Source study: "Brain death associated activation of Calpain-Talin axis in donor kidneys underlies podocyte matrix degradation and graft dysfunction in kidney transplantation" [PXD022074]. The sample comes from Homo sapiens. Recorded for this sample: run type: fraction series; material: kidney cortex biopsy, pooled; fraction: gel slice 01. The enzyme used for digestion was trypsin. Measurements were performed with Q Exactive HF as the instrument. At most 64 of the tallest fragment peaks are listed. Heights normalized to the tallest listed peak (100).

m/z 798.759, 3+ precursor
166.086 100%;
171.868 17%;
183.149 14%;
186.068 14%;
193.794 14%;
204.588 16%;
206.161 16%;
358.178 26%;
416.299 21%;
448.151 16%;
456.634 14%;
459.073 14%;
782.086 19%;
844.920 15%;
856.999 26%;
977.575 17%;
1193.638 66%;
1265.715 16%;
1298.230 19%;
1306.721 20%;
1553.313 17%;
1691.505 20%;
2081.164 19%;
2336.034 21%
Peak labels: 416.299: y3, 977.575: y8, 1193.638: y10, 1306.721: y11, 358.178: internal PLM[Oxidation]
Plausible peptides:
#1 VM[Oxidation]EELPLM[Oxidation]LLSEFSLVDKLR: about even, 60%